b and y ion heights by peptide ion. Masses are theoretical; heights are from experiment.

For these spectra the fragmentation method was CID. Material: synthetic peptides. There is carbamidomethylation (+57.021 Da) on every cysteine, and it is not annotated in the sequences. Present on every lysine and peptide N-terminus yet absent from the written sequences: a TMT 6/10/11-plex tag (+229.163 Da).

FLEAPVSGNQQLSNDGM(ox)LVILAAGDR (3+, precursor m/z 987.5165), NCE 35
301.666(2) y6++
347.167(14) y3
358.208(2) y7++
377.239(8) b1
418.204(37) y4
489.242(44) y5
490.323(17) b2
602.326(83) y6
619.365(34) b3
623.827(3) y12++
680.848(3) y13++
690.402(59) b4
715.410(100) y7
724.364(12) y14++
780.906(12) y15++
787.455(12) b5
814.478(25) y8
844.935(12) y16++
886.524(69) b6
908.965(19) y17++
927.562(27) y9
965.986(88) y18++
973.556(27) b7
994.497(3) y19++
1030.577(10) b8
1038.013(14) y20++
1074.598(41) y10
1087.547(5) y21++
1131.619(25) y11
1136.073(8) y22++
1144.620(12) b9
1171.592(27) y23++
1236.113(7) y24++
1246.646(17) y12
1272.679(95) b10
1292.655(5) y25++
1360.689(27) y13
1400.737(20) b11
1447.721(29) y14
1513.821(31) b12
1560.805(8) y15
1600.853(7) b13
1688.864(3) y16
1714.896(5) b14
1816.922(3) y17

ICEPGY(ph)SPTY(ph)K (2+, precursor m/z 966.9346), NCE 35
343.254(13) b1
376.276(16) y1
503.285(23) b2
602.748(1) y7++
619.305(14) y2
632.328(100) b3
651.275(4) y8++
715.796(3) y9++
720.353(6) y3
729.380(3) b4
786.402(7) b5
795.811(2) y10++
817.406(31) y4
904.438(34) y5
1029.431(23) b6
1116.463(11) b7
1147.468(6) y6
1204.489(20) y7
1213.516(3) b8
1301.542(69) y8
1314.564(4) b9
1557.594(4) b10
1590.615(2) y10

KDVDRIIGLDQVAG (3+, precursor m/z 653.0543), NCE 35
351.731(6) b2++
458.779(5) b4++
536.829(1) b5++
593.371(3) b6++
628.354(100) y12++
678.424(1) b8++
734.966(8) b9++
792.480(24) b10++
856.509(76) b11++
906.043(31) b12++
1041.605(1) y10

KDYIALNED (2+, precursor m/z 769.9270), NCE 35
377.130(2) y3
490.214(25) y4
525.323(60) b5++
561.251(2) y5
581.865(38) b6++
587.428(4) b1
638.887(54) b7++
702.455(35) b2
703.408(100) b8++
837.399(6) y7
865.518(7) b3
978.602(16) b4
1049.640(16) b5
1162.724(13) b6
1276.767(2) b7

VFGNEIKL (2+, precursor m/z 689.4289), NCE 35
329.239(33) b1
476.307(15) b2
489.360(25) y2
533.328(7) b3
602.444(34) y3
623.882(100) b7++
647.371(10) b4
731.486(7) y4
776.414(34) b5
845.529(8) y5
889.498(18) b6
902.551(30) y6
1049.619(69) y7